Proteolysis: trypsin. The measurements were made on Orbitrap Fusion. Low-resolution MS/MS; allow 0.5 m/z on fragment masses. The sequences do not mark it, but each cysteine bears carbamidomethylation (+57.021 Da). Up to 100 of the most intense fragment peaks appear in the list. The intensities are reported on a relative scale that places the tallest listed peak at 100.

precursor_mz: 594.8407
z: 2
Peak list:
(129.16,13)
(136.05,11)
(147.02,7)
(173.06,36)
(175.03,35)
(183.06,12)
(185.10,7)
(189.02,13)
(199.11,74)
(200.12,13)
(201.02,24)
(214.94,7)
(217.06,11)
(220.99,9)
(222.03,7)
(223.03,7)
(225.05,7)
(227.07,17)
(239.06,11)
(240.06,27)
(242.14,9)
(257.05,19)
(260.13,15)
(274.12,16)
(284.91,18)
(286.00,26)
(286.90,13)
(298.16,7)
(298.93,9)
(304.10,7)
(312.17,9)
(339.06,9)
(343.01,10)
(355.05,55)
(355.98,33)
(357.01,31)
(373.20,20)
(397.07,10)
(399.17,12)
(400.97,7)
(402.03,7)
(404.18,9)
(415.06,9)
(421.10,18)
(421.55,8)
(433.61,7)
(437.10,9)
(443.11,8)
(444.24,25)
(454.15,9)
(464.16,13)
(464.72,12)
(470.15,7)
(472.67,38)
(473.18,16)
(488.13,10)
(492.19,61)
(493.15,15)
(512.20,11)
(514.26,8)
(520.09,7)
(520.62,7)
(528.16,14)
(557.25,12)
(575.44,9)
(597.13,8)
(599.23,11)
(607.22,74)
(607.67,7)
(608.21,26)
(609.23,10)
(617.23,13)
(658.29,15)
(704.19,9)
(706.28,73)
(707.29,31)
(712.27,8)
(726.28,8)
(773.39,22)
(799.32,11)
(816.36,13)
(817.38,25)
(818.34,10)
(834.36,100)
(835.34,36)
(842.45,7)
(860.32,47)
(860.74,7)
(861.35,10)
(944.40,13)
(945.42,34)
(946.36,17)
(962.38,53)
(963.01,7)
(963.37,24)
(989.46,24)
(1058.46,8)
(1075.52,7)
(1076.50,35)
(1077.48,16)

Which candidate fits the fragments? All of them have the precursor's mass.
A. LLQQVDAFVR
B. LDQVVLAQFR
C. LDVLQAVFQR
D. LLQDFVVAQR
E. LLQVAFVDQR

Select A (LLQQVDAFVR).

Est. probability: 0.99
Fragment matches: y_1 at 175.03 | a_2 at 199.11 | b_2 at 227.07 | y_2-17 at 257.05 | y_2 at 274.12 | y_5^2+ at 304.10 | b_3 at 355.05 | y_3-17 at 404.18 | y_3 at 421.10 | y_4 at 492.19 | y_4 isotope at 493.15 | y_5 at 607.22 | y_6 at 706.28 | y_6 isotope at 707.29 | y_7-18 at 816.36 | y_7-17 at 817.38 | y_7-17 isotope at 818.34 | y_7 at 834.36 | y_7 isotope at 835.34 | y_8-18 at 944.40 | y_8-17 at 945.42 | y_8-17 isotope at 946.36 | y_8 at 962.38 | y_9-17 at 1058.46 | y_9 at 1075.52